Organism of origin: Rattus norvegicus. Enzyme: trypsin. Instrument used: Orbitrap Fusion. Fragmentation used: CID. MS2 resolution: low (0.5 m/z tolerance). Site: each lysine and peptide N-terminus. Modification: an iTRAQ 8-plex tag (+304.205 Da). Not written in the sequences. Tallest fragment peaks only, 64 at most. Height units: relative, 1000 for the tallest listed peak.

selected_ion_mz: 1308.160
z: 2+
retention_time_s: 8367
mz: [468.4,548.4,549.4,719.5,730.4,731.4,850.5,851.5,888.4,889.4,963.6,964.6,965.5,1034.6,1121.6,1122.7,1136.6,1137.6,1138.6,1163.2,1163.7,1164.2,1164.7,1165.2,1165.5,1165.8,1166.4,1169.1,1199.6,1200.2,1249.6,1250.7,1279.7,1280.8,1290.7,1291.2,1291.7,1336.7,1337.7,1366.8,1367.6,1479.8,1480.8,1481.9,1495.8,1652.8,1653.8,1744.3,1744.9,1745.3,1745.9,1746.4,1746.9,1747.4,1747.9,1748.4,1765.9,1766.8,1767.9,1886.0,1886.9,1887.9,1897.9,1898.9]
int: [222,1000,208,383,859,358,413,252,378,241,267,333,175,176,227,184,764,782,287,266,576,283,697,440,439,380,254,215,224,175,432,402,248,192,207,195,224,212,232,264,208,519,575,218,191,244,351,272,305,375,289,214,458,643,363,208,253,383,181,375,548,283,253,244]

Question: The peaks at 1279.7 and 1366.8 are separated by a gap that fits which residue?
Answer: The gap equals 87.1 and corresponds to serine (S), which has a residue mass of 87.0.

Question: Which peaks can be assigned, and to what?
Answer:
* 548.4 = y2 +PK
* 719.5 = y4 +GN
* 850.5 = y5 +M
* 963.6 = y6 +I
* 1034.6 = y7 +A
* 1121.6 = y8 +S
* 1279.7 = y10 +SA
* 1366.8 = y11 +S
* 1479.8 = y12 +L
* 1886.0 = y16
* 468.4 = b1 +Y
* 730.4 = b3 +FD
* 964.6 = b5 +SF
* 1136.6 = b7 +GD
* 1249.6 = b8 +L
* 1336.7 = b9 +S
* 1652.8 = b13
* 1765.9 = b14 +I
* 549.4 = y2 iso1
* 731.4 = b3 iso1
* 851.5 = y5 iso1
* 965.5 = b5 iso1
* 1122.7 = y8 iso1
* 1250.7 = b8 iso1
* 1280.8 = y10 iso1
* 1367.6 = y11 iso1
* 1480.8 = y12 iso1

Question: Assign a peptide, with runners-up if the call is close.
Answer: YFDSFGDLSSASAIMGNPK - 0.99

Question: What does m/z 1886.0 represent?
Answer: The ion observed at m/z 1886.0 is y16. It represents the last 16 residues (SFGDLSSASAIMGNPK), charge 1+.